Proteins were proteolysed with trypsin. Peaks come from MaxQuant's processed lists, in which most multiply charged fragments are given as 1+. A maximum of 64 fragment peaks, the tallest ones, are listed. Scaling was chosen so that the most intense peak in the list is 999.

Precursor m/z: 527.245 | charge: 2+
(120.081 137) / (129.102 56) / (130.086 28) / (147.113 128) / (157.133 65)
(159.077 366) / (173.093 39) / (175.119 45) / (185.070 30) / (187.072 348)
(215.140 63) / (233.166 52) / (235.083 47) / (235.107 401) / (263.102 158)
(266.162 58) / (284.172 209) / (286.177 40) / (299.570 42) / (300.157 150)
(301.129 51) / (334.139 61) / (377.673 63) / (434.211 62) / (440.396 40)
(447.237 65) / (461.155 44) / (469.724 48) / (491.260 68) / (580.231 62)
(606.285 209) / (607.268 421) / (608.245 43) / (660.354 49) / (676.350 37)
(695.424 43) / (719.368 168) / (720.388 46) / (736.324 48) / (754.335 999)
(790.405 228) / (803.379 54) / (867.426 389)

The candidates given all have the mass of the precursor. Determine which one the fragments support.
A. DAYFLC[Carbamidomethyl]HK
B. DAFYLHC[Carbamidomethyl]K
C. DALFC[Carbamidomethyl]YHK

Candidate C. The number of matched b and y ions is 6 for A, 6 for B and 11 for C.

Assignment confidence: secure, 99%
Ion assignments:
- 147.113: y1
- 284.172: y2
- 447.237: y3
- 607.268: y4
- 754.335: y5
- 377.673: y5^2
- 867.426: y6
- 434.211: y6^2
- 469.724: y7^2
- 187.072: b2
- 300.157: b3
- 129.102: y1-H2O
- 130.086: y1-NH3
- 266.162: y2-H2O
- 159.077: a2
- 301.129: int(YH)
- 120.081: F immonium